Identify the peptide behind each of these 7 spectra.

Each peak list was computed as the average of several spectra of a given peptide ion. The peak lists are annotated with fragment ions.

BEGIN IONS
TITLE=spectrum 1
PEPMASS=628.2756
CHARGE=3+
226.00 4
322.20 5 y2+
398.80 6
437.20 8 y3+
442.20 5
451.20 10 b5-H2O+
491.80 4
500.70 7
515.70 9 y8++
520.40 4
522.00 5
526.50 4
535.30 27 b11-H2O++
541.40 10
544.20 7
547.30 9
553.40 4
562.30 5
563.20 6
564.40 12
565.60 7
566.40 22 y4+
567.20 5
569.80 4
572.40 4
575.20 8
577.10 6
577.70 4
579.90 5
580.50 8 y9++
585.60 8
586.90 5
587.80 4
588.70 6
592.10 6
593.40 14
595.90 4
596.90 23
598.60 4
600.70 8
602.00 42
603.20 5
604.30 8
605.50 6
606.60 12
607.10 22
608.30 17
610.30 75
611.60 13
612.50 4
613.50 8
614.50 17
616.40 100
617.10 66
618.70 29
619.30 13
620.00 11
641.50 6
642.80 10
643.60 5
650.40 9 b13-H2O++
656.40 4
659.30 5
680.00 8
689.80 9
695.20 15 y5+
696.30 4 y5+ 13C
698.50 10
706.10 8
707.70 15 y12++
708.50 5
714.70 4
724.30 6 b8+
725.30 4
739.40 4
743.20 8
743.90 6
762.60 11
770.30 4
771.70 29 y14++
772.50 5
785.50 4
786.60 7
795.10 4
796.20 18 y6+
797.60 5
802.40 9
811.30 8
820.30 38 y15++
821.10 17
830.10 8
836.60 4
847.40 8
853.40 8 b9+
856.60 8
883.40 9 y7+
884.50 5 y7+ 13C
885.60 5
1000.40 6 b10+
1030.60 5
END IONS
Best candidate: ENPGAGVVEFSTEEDM(+15.99)R (prob. 0.99)

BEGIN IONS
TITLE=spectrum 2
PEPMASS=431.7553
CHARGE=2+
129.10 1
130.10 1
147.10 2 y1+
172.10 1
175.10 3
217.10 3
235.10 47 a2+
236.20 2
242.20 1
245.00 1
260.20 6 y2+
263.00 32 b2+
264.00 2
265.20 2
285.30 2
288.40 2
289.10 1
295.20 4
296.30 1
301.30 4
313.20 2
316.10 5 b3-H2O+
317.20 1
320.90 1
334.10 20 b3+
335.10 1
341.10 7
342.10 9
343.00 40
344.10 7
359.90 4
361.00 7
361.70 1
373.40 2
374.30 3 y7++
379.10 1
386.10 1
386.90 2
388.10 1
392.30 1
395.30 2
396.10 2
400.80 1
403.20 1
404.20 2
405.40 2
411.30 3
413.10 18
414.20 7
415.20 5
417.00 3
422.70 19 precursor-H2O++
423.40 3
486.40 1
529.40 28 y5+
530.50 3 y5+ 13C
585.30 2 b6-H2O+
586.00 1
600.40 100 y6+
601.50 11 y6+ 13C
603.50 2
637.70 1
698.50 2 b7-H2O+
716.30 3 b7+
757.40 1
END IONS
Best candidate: DFAVGLLK (prob. 0.99)

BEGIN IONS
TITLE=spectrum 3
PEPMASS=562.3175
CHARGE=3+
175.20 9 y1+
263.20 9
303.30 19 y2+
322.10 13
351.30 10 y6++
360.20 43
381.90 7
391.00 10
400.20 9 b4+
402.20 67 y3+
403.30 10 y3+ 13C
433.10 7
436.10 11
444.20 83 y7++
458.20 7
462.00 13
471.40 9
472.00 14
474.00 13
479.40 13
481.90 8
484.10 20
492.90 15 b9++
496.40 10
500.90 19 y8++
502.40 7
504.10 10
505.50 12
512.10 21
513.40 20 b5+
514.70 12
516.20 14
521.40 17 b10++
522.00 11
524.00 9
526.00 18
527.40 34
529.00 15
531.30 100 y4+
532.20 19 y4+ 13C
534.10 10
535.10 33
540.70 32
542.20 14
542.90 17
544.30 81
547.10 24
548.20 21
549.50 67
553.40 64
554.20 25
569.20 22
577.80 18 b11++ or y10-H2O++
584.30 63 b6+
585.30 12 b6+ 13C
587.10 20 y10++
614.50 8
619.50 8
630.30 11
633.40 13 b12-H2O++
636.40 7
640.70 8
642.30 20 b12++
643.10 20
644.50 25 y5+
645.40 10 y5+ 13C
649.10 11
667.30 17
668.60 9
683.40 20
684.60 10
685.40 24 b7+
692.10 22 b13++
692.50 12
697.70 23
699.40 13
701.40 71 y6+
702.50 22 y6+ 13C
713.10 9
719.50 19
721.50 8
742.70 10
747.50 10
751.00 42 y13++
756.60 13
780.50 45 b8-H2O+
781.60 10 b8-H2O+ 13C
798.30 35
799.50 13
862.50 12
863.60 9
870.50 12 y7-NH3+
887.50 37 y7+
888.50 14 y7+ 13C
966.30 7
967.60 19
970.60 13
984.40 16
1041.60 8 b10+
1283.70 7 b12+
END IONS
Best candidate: ALSQLATIWGLEVQR (prob. 0.99)

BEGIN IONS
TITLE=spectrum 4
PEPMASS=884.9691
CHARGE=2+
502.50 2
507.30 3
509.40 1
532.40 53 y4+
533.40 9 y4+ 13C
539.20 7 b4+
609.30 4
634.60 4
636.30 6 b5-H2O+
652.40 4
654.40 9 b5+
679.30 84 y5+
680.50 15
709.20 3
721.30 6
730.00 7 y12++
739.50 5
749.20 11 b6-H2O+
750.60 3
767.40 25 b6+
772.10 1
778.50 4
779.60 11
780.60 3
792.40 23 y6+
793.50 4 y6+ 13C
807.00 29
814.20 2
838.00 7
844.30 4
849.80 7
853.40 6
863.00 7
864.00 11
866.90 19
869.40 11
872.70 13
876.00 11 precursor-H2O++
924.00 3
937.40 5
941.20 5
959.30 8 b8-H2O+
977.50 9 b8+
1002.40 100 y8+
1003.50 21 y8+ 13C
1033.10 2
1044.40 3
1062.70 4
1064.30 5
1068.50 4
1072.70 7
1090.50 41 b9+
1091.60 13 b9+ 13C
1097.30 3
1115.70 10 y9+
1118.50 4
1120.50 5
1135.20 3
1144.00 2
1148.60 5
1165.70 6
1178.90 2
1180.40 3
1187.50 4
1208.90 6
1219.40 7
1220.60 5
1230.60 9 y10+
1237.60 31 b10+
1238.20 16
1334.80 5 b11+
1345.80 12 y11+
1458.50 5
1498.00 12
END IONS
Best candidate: FYIDDLPILFPYPR (prob. 0.99)

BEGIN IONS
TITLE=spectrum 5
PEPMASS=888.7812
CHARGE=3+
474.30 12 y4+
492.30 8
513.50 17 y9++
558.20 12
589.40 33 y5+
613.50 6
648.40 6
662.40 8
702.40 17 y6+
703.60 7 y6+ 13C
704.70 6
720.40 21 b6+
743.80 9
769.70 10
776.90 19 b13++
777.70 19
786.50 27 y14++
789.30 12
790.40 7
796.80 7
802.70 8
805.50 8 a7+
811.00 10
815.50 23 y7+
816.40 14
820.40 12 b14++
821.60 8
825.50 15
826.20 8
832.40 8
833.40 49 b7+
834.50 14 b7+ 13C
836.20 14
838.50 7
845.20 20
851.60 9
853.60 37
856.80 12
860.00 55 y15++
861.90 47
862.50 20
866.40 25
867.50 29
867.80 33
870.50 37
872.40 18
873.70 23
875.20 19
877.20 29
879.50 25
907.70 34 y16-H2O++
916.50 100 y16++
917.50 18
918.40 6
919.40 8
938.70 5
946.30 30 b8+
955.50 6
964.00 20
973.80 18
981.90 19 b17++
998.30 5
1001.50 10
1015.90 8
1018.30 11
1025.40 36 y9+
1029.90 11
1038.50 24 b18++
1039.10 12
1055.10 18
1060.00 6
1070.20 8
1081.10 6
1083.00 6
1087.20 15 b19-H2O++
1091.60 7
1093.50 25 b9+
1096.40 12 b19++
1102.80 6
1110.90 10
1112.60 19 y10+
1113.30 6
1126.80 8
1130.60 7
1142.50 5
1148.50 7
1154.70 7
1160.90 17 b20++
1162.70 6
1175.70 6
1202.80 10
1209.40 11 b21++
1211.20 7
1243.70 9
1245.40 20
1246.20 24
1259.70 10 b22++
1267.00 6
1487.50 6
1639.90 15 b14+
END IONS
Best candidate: IEDAQYILFDENTSPILIDEPTK (prob. 0.99)

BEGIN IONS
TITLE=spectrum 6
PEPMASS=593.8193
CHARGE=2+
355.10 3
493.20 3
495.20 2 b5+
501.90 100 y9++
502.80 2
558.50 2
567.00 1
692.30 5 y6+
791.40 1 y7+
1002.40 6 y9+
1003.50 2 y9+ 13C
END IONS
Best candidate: ALPNVTSEEVK (prob. 0.90)

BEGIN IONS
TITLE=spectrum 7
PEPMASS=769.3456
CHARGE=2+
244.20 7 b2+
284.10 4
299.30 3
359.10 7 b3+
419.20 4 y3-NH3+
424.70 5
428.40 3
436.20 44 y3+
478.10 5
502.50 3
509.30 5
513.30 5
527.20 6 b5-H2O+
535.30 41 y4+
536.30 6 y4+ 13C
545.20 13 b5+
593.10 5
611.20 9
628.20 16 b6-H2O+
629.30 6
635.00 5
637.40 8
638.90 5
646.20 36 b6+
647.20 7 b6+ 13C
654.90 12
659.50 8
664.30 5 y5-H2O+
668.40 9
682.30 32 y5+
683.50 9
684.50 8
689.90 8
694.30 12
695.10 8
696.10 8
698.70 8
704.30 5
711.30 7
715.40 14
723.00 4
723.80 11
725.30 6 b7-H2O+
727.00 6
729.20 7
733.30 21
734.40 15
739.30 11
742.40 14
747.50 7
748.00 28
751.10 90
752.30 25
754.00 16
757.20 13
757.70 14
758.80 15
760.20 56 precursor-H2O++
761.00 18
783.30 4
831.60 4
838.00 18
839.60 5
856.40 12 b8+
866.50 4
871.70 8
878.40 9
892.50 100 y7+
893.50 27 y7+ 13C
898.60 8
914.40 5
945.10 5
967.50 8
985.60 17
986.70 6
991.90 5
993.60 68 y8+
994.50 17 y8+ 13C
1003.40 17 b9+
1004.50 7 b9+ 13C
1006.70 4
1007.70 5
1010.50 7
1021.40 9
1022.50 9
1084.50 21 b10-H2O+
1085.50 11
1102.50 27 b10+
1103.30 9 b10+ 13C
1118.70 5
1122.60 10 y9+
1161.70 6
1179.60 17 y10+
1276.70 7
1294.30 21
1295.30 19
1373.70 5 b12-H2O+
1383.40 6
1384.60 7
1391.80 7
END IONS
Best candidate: DQDGETPLFVC(+57.02)EK (prob. 0.99)

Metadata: Species: Schizosaccharomyces pombe. Fragmentation | CID. Fragment tolerance: 0.5 m/z.